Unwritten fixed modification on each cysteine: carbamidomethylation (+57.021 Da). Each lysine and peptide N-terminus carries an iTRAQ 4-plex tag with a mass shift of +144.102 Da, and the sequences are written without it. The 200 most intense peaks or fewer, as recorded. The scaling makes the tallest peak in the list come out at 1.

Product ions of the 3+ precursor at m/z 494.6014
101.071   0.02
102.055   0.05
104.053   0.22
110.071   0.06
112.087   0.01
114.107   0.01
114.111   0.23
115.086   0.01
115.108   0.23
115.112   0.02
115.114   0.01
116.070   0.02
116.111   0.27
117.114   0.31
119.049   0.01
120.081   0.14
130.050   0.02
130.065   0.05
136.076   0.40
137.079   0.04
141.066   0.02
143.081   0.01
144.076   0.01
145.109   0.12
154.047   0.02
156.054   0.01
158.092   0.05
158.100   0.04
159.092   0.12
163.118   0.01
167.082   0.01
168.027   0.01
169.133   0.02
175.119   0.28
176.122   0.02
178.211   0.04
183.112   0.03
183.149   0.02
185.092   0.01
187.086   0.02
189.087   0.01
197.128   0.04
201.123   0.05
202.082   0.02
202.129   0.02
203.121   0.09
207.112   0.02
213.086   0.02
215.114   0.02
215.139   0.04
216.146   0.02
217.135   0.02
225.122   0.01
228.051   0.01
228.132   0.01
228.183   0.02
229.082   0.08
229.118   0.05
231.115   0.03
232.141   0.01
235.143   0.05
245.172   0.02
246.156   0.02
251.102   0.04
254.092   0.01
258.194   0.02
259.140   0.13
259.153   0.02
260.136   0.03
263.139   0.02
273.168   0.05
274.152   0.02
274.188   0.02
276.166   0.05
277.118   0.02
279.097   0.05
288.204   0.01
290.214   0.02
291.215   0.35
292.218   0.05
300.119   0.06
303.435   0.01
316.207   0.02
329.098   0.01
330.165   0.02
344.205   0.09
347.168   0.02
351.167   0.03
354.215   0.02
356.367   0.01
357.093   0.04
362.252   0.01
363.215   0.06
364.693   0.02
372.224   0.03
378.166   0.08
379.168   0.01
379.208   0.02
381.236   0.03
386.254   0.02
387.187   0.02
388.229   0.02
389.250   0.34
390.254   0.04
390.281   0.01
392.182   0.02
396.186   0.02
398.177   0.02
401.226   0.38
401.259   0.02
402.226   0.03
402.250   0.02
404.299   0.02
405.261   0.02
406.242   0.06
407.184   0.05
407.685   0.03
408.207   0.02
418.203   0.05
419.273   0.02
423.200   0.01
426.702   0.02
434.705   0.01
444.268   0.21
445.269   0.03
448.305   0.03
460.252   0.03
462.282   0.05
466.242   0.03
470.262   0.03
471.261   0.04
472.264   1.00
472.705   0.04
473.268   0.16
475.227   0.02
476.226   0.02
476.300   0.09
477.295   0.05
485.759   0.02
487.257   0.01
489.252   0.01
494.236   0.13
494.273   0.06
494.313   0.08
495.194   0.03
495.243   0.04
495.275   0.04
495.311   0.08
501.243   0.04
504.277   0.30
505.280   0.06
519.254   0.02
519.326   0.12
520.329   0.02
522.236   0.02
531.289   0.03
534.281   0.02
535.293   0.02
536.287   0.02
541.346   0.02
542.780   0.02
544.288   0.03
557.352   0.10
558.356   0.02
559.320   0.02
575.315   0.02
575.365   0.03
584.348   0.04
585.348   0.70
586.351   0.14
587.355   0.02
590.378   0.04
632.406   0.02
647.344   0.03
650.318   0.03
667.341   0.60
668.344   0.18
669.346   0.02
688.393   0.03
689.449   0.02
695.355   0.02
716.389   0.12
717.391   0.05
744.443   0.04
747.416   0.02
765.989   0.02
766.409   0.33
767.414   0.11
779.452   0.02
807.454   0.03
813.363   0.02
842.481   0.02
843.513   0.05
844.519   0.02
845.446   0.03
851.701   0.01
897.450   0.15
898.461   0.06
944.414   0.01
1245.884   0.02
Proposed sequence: GAAGALMVYDITR (0.99)
Molecular formula: C62[13C]3H108N17[15N]O19S | Intensity explained: 67% | Organism: Mus musculus | Precursor neutral mass: 1480.782 Da
Ion assignments:
104.053: immonium M
112.087: immonium R-NH3
114.107: tag reporter
114.111: tag reporter
115.086: AA-CO internal
115.108: tag reporter
115.112: tag reporter
115.114: tag reporter
116.111: tag reporter
117.114: tag reporter
136.076: immonium Y
137.079: immonium Y iso1
143.081: AA internal
145.109: whole tag
158.092: y1-NH3+
175.119: y1+
176.122: y1+ iso1
197.128: IT-H2O internal
201.123: DI-CO internal
202.129: b1+
203.121: MV-CO internal
215.139: IT internal
229.118: DI internal
231.115: MV internal
235.143: VY-CO internal
245.172: a2+
251.102: YD-CO internal
259.140: y2-NH3+
263.139: VY internal
273.168: b2+
276.166: y2+
279.097: YD internal
316.207: a3+
330.165: DIT internal
344.205: b3+
372.224: y3-NH3+
378.166: VYD internal
379.168: VYD internal iso1
389.250: y3+
390.254: y3+ iso1
392.182: YDI internal
401.226: b4+
402.226: b4+ iso1
444.268: a5+
445.269: a5+ iso1
472.264: b5+
473.268: b5+ iso1
504.277: y4+
505.280: y4+ iso1
557.352: a6+
558.356: a6+ iso1
585.348: b6+
586.351: b6+ iso1
587.355: b6+ iso2
650.318: y5-NH3+
667.341: y5+
668.344: y5+ iso1
669.346: y5+ iso2
688.393: a7+
716.389: b7+
717.391: b7+ iso1
766.409: y6+
767.414: y6+ iso1
897.450: y7+
898.461: y7+ iso1

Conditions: This one is from Mus musculus. Sample conditions: material: sperm; itraq mix: Cmtm4 knockout and wild type. Enzyme used for proteolysis: trypsin. Spectra were acquired on Q Exactive.